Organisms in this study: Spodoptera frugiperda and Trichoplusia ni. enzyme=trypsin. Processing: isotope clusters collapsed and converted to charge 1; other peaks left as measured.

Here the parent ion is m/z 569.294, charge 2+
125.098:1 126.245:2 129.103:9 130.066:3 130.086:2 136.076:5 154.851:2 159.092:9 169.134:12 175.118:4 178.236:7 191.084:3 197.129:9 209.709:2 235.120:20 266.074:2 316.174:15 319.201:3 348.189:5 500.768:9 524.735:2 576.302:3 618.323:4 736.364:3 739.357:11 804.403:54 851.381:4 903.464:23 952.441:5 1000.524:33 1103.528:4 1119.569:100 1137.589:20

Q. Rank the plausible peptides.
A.
  HPVWSEQVR [almost certain, 99%]

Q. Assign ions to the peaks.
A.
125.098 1 ?
126.245 2 ?
129.103 9 ?
130.066 3 ?
130.086 2 ?
136.076 5 ?
154.851 2 ?
159.092 9 immonium W
169.134 12 int(PV-CO)
175.118 4 y1
178.236 7 ?
191.084 3 ?
197.129 9 int(PV)
209.709 2 ?
235.120 20 b2
266.074 2 ?
316.174 15 b3-H2O
319.201 3 ?
348.189 5 ?
500.768 9 y8^2+
524.735 2 ?
576.302 3 ?
618.323 4 y5
736.364 3 ?
739.357 11 ?
804.403 54 y6
851.381 4 ?
903.464 23 y7
952.441 5 ?
1000.524 33 y8
1103.528 4 ?
1119.569 100 ?
1137.589 20 p

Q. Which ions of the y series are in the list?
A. y1, y5, y6, y7 and y8.